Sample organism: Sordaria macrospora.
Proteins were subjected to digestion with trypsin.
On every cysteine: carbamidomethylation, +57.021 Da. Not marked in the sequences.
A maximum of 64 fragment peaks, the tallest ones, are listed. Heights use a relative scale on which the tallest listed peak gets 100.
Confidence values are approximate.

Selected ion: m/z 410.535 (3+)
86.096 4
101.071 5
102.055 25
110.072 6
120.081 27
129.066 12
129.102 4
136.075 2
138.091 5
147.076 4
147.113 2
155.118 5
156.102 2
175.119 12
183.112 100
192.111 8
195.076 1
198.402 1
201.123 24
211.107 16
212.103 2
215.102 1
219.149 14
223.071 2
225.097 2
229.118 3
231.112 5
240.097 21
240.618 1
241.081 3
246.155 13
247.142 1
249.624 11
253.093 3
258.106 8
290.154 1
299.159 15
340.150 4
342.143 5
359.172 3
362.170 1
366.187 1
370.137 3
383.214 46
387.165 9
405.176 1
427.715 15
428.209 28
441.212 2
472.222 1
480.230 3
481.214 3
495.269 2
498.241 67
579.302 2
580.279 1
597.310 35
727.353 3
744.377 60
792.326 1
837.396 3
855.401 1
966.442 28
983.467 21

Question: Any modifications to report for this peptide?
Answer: Modifications to report: none.

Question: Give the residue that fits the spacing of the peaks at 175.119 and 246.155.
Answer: Gap 71.036: alanine (A), residue mass 71.037.

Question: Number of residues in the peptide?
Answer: The peptide is 10 residues long.

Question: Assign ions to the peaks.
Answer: 175.12 y1+, 246.16 y2+, 383.21 y3+, 192.11 y3++, 498.24 y4+, 249.62 y4++, 597.31 y5+, 299.16 y5++, 744.38 y6+, 229.12 b2+, 366.19 y3-NH3+, 480.23 y4-H2O+, 481.21 y4-NH3+, 240.62 y4-H2O++, 579.30 y5-H2O+, 580.28 y5-NH3+, 290.15 y5-H2O++, 727.35 y6-NH3+, 855.40 y7-NH3+, 427.72 y7-H2O++, 428.21 y7-NH3++, 983.47 y8-H2O+, 211.11 b2-H2O+, 340.15 b3-H2O+, 102.06 a1+, 201.12 a2+, 215.10 internal VD, 219.15 internal FV-CO, 225.10 internal DH-CO, 240.10 internal EQ-H2O, 247.14 internal FV, 253.09 internal DH, 258.11 internal EQ, 362.17 internal FVD, 387.17 internal EQF-H2O, 405.18 internal EQF, 101.07 immonium Q, 110.07 immonium H, 120.08 immonium F

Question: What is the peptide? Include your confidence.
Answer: EVEQFVDHAR
How sure: confident, 99%

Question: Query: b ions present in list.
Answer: b2.

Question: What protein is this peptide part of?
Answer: VPS9 domain-containing protein (SMACR_04942, A0A8S8ZCM2), residues 1058 to 1067.

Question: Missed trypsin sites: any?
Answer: Count: 0.